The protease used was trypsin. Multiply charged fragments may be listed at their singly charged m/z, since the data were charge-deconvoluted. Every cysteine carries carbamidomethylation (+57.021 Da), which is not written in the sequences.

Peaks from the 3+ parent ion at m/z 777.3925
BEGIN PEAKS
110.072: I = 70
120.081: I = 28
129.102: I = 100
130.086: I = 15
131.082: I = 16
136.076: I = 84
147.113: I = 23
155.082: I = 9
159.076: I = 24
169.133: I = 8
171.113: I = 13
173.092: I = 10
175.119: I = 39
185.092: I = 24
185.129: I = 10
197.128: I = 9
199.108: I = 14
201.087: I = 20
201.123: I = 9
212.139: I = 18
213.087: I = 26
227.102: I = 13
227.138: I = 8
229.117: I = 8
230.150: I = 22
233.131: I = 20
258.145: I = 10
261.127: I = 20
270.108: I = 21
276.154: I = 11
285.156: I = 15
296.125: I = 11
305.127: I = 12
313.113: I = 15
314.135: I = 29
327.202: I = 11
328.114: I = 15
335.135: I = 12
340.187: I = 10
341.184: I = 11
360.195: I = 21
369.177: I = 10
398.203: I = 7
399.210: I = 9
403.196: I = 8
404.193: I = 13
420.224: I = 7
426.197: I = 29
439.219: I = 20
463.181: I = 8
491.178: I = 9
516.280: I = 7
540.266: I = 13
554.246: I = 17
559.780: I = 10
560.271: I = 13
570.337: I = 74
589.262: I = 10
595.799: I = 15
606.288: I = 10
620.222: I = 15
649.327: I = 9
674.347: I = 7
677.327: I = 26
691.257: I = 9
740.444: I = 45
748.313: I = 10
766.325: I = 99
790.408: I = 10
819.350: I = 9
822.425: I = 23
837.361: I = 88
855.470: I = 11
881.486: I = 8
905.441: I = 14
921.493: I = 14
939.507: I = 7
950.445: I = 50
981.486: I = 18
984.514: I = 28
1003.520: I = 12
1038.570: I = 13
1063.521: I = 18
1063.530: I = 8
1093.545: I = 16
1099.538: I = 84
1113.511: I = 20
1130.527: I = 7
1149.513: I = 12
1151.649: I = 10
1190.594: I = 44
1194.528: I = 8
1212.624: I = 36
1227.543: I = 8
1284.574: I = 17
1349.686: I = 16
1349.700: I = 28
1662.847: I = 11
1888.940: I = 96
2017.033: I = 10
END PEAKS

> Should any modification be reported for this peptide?
The answer is no.

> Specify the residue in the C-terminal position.
That is arginine (R).

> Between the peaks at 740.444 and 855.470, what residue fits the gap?
Observed difference: 115.026. Matching residue: aspartate (D). Residue mass: 115.027.

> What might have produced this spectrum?
DPTKPELAEHIDEDGLPAVGAR
Confidence: confident

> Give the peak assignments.
y(1)	175.119
y(6)	570.337
y(8)	740.444
y(9)	855.470
y(10)	984.514
y(11)	1099.538
y(12)	1212.624
y(13)	1349.686
y(16)	1662.847
y(18)	1888.940
y(19)	2017.033
b(2)	213.087
b(3)	314.135
b(9)	981.486
b(10)^2+	559.780
b(3)-H2O	296.125
a(2)	185.092
internal-PTK	327.202
internal-PEL	340.187
internal-PELAE	540.266
internal-PELAEH	677.327
immonium H	110.072